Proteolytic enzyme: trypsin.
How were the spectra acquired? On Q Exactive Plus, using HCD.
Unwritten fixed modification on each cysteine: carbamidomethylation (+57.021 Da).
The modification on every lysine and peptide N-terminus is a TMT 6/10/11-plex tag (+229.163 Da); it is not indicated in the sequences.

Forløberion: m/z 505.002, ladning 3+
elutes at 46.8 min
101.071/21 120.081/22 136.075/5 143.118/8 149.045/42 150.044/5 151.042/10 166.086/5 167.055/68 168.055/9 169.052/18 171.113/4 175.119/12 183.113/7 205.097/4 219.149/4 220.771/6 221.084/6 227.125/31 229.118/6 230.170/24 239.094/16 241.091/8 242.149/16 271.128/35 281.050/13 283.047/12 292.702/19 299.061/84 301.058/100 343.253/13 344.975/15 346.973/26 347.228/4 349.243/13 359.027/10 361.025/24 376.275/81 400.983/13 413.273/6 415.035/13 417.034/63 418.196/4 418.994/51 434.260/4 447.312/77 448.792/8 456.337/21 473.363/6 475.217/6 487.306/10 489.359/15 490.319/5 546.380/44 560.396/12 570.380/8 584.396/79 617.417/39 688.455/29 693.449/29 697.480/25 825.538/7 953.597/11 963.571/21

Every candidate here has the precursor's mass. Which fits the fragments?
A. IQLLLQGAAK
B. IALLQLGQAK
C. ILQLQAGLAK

C, namely ILQLQAGLAK. Matching b and y ions: 5 for A, 3 for B and 11 for C.

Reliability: 0.99
Annotated peaks: 101.071 [immonium Q], 230.170 [tag ion], 242.149 [int. AGL], 343.253 [b1], 376.275 [y1], 447.312 [y2], 456.337 [b2], 560.396 [y3], 584.396 [b3], 617.417 [y4], 688.455 [y5], 697.480 [b4], 825.538 [b5], 953.597 [b7]